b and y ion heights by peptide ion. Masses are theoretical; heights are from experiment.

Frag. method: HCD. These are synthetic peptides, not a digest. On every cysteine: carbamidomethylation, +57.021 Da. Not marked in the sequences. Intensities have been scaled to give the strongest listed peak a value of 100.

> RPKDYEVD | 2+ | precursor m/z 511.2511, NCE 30
134.0448,13 y1
233.1132,45 y2
249.1452,2 b4^2
254.1611,15 b2
330.6768,7 b5^2
382.2561,7 b3
395.1981,45 b6^2
444.7323,100 b7^2
497.2831,24 b4
525.2191,2 y4
660.3464,15 b5
768.3410,3 y6
789.3890,100 b6
865.3938,2 y7
888.4574,8 b7

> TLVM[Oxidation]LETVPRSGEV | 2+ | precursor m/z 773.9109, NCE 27
215.1390,34 b2
314.2074,17 b3
461.2428,25 b4
547.2834,2 y5
574.3269,11 b5
617.3108,10 y11^2
644.3362,100 y6
666.8450,12 y12^2
703.3695,8 b6
743.4046,16 y7
804.4172,4 b7
844.4523,42 y8
903.4856,3 b8
973.4949,47 y9
1086.5790,43 y10
1233.6144,29 y11
1332.6827,8 y12

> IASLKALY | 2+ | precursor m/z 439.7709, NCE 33
182.0812,62 y1
185.1284,100 b2
272.1605,20 b3
295.1652,11 y2
385.2445,5 b4
494.2973,55 y4
513.3395,86 b5
584.3766,72 b6
607.3813,12 y5
694.4134,53 y6
697.4607,7 b7
765.4505,49 y7

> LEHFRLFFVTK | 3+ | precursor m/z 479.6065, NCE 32
147.1128,46 y1
243.1339,19 b2
248.1605,54 y2
342.1848,9 b5^2
347.2289,11 y3
380.1928,10 b3
398.7269,8 b6^2
455.7791,6 y7^2
472.2610,23 b7^2
494.2973,11 y4
529.3133,36 y8^2
545.7953,36 b8^2
595.3295,8 b9^2
597.8428,100 y9^2
641.3657,4 y5
645.8533,4 b10^2
662.3641,53 y10^2
683.3624,4 b5
754.4498,3 y6
796.4464,4 b6
910.5509,3 y7
943.5148,9 b7
1057.6193,6 y8
1090.5833,15 b8
1189.6517,3 b9

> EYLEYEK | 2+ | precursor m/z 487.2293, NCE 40
147.1128,100 y1
276.1554,74 y2
293.1132,53 b2
406.1973,17 b3
439.2187,90 y3
535.2399,5 b4
568.2613,59 y4
681.3454,38 y5
844.4087,1 y6

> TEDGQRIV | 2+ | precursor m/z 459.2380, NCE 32
118.0863,7 y1
231.0975,27 b2
231.1703,1 y2
344.1565,3 b6^2
346.1245,2 b3
387.2714,5 y3
400.6985,3 b7^2
515.3300,4 y4
572.3515,61 y5
687.3784,100 y6
800.3897,2 b7
816.4210,16 y7

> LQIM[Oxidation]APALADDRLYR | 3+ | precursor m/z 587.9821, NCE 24
242.1499,52 b2
304.1874,1 y4^2
355.2340,7 b3
361.7008,6 y5^2
502.2694,3 b4
573.3065,2 b5
595.3198,25 y10^2
630.8384,24 y11^2
704.3561,44 y12^2
760.8981,100 y13^2
824.9274,3 y14^2

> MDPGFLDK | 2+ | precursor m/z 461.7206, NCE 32
147.1128,9 y1
247.0747,31 b2
262.1397,12 y2
338.6869,72 y6^2
375.2238,12 y3
522.2922,9 y4
579.3137,28 y5
676.3665,100 y6
791.3934,9 y7

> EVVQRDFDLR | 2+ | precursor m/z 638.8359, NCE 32
175.1190,14 y1
229.1183,5 b2
288.2030,100 y2
550.2984,6 y4
574.3146,4 y9^2
612.3464,2 b5
665.3253,3 y5
727.3734,6 b6
874.4418,2 b7
989.4687,83 b8
1102.5527,3 b9

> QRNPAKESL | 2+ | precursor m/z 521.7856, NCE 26
132.1019,15 y1
219.1339,23 y2
399.2099,15 b3
412.7223,100 b7^2
456.2383,77 b8^2
476.2715,15 y4
567.2997,54 b5
644.3614,8 y6
695.3947,62 b6
824.4373,15 b7

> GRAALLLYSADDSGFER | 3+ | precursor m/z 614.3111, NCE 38
175.1190,28 y1
214.1299,2 b2
226.1186,5 y3^2
235.1477,1 b5^2
291.6897,2 b6^2
304.1616,5 y2
356.2041,5 b4
451.2299,5 y3
469.2881,33 b5
508.2514,16 y4
582.3722,100 b6
595.2834,70 y5
667.3409,2 b13^2
695.4563,85 b7
710.3104,42 y6
825.3373,44 y7
858.5196,11 b8
896.3745,28 y8
945.5516,2 b9
983.4065,32 y9
1146.4698,11 y10